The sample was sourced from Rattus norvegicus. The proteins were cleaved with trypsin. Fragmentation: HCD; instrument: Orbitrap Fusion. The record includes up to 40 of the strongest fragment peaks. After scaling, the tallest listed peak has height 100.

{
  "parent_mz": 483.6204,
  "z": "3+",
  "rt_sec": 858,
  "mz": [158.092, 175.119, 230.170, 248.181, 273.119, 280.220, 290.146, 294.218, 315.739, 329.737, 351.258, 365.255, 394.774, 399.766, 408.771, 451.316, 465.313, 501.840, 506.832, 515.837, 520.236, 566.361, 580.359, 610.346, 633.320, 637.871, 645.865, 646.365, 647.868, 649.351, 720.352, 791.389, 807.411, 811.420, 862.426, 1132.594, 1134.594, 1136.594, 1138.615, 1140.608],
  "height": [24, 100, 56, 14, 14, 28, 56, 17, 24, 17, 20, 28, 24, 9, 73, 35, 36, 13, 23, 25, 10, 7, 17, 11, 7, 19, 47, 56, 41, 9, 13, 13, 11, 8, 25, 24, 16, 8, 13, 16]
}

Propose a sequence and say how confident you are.
(+229.16)-K(+229.16)AASLTEDR
Certainty: 99%
Close rivals: -

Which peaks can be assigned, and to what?
mz,ion
175.119,y(1)
290.146,y(2)
520.236,y(4)
633.320,y(5)
720.352,y(6)
791.389,y(7)
862.426,y(8)
294.218,b(1)(2+)
329.737,b(2)(2+)
365.255,b(3)(2+)
408.771,b(4)(2+)
465.313,b(5)(2+)
515.837,b(6)(2+)
580.359,b(7)(2+)
637.871,b(8)(2+)
158.092,y(1)-NH3
273.119,y(2)-NH3
399.766,b(4)-H2O(2+)
506.832,b(6)-H2O(2+)
230.170,cleaved tag